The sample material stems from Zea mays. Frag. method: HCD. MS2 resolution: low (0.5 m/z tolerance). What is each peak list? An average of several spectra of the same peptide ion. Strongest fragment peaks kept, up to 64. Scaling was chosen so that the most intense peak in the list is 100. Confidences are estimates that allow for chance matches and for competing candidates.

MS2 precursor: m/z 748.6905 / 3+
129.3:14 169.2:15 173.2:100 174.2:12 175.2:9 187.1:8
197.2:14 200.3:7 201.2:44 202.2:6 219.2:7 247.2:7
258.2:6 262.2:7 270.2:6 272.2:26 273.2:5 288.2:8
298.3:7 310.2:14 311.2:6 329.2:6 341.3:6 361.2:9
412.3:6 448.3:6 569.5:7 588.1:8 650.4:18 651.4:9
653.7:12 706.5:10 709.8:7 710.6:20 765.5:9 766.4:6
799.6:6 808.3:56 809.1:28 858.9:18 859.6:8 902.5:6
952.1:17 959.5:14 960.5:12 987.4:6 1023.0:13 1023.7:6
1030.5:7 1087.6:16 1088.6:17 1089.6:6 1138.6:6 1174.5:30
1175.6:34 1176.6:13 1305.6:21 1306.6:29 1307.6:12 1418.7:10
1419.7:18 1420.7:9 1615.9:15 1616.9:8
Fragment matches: 175.2: y1 | 448.3: y4 | 650.4: y6 | 765.5: y7 | 902.5: y8 | 959.5: y9 | 1030.5: y10 | 1087.6: y11 | 1174.5: y12 | 588.1: y12 2+ | 1305.6: y13 | 653.7: y13 2+ | 1418.7: y14 | 709.8: y14 2+ | 808.3: y16 2+ | 858.9: y17 2+ | 201.2: b2 | 272.2: b3 | 173.2: a2 | 651.4: y6 13C
Candidate: TVAAGETPVLMSGAGHDAMAMAR
Confidence: 98%
Chemical formula: C92H154N28O31S3; Share of listed intensity explained: 47%